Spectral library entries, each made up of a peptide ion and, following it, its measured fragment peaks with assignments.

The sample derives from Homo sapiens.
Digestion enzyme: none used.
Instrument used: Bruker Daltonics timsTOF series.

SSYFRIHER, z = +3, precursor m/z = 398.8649
355.710  24 [y5++]
357.174  14
373.189  17
409.719  18
418.215  20
441.217  55 [y3+]
464.767  11
501.768  15 [y7-H2O++]
502.255  68 [b8-NH3++]
503.754  14
520.253  14
539.282  27
559.277  45
563.245  14
571.313  22
573.311  24
632.370  12
649.333  14
668.364  38
672.379  17
683.362  21
689.394  11
693.373  67 [y5-NH3+]
694.367  14 [y5-NH3+ 13C]
702.359  13
704.342  15
709.423  10
710.393  25 [y5+]
760.439  20
788.481  13
804.406  12
819.435  18
823.402  14
840.443  101 [y6-NH3+]
846.422  47
857.451  196 [y6+]
858.468  46 [y6+ 13C]
864.429  21
882.508  18
888.478  18
898.406  14
906.456  19
934.463  47
960.496  27
986.476  23
999.545  32
1016.498  19
1020.528  819 [b8+]
1051.565  24
1075.531  18
1089.548  69 [y8-H2O+]
1091.538  35
1107.564  999 [y8+]
Estimated confidence: 90%

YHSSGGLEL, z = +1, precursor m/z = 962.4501
253.119  65
297.057  47
301.121  46 [b2+]
302.128  77
339.146  93
346.182  60
350.125  53
364.151  72
377.158  61
388.156  308 [b3+]
402.189  93
403.174  72
438.162  46
446.180  86
454.188  63
470.262  63 [y5-H2O+]
475.194  125 [b4+]
485.192  99
486.288  43
488.269  71 [y5+]
493.197  54
496.199  53
511.197  95
513.230  192
526.245  63
531.231  278
532.209  105 [b5+]
539.259  86
540.116  52
541.264  84
549.253  59
575.291  58 [y6+]
589.226  85 [b6+]
601.330  54
641.159  85
644.317  44 [y7-H2O+]
652.286  65
659.313  80
662.327  391 [y7+]
663.321  63 [y7+ 13C]
669.291  54
674.323  252 [a7+]
682.290  45
684.306  142 [b7-H2O+]
686.327  49
694.263  56
702.313  996 [b7+]
726.282  45
759.347  61
799.386  316 [y8+]
803.374  128
813.315  90
831.357  913 [b8+]
834.375  45
849.999  43
850.361  71
872.377  51
884.366  56
918.352  55
926.432  53
927.433  207
932.426  64
944.437  999 [p-H2O+]
967.809  45
Estimated confidence: 99%